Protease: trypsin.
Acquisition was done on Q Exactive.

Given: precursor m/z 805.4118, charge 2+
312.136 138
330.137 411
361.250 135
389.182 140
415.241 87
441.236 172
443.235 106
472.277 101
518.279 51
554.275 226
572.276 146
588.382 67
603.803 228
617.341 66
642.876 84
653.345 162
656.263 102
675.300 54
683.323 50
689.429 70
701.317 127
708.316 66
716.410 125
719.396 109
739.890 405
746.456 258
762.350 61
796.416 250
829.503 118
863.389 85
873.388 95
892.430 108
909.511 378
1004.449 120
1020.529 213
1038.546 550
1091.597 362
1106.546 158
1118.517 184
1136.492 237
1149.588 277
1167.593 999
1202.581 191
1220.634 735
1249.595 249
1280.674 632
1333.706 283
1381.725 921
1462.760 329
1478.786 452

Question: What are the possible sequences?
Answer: MPTLEEYGTNLTKL [almost certain]

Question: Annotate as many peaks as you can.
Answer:
- 312.14: b3-H2O
- 361.25: y3
- 415.24: a4
- 441.24: internal PTLE
- 443.24: b4
- 554.28: b5-H2O
- 572.28: b5
- 588.38: y5
- 689.43: y6
- 701.32: b6
- 739.89: y13 2+
- 796.42: precursor-H2O 2+
- 909.51: y8
- 1004.45: b9-H2O
- 1020.53: y9-H2O
- 1038.55: y9
- 1136.49: b10
- 1149.59: y10-H2O
- 1167.59: y10
- 1249.60: b11
- 1280.67: y11
- 1381.73: y12
- 1478.79: y13